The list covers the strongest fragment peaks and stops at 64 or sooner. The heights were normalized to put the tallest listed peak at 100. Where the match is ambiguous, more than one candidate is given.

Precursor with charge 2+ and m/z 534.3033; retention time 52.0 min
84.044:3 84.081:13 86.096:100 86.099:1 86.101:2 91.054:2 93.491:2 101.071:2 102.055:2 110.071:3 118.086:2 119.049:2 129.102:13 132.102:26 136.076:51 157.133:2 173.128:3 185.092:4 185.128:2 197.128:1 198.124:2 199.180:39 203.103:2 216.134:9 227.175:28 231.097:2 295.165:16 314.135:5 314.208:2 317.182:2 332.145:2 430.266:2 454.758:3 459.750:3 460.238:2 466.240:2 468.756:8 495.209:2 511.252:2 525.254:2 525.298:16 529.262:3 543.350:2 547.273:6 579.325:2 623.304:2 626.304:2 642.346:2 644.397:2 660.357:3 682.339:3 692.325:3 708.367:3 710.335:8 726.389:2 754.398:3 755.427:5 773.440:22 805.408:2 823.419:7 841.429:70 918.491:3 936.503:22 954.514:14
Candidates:
1. ILSKTTEYL [99%]
PTMs: none
Theoretical neutral mass: 1066.5910 Da
Precursor error: +1.0 ppm
Intensity explained: 86%
Backbone bonds with an ion: 8 of 8
Protein match: Endophilin-A3 (SH3GL3, Q99963)
Location: 50-58
Observed mass: 1066.592 Da
Residues the ladder does not order: none
Explained peaks: [(132.102, "y1"), (295.165, "y2"), (525.254, "y4"), (626.304, "y5"), (754.398, "y6"), (841.429, "y7"), (954.514, "y8"), (227.175, "b2"), (314.208, "b3"), (543.350, "b5"), (644.397, "b6"), (773.440, "b7"), (936.503, "b8"), (468.756, "b8++"), (823.419, "y7-H2O"), (755.427, "b7-H2O"), (918.491, "b8-H2O"), (459.750, "b8-H2O++"), (460.238, "b8-NH3++"), (199.180, "a2"), (525.298, "p-H2O++"), (185.092, "int(TT-H2O)"), (198.124, "int(SK-H2O)"), (203.103, "int(TT)"), (216.134, "int(SK)"), (231.097, "int(TE)"), (314.135, "int(TTE-H2O)"), (317.182, "int(SKT)"), (332.145, "int(TTE)"), (430.266, "int(LSKT)"), (495.209, "int(TTEY)"), (84.044, "Imm-E-H2O"), (84.081, "Imm-K-NH3"), (86.096, "Imm-L/I"), (102.055, "Imm-E"), (136.076, "Imm-Y")]

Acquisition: Source species: Homo sapiens. Sample details: run type: fraction series; strain: SK-N-MC expressing HLA-A*02:01; material: cells; health: Ewing sarcoma; treatment: interferon gamma; dose: 100 IU/mL; time: 24 h; extract: HLA class I peptides (bb7.2 immunoprecipitation); fraction: 8. Measurement was carried out with no protease digestion. Which instrument and fragmentation? Orbitrap Fusion and HCD.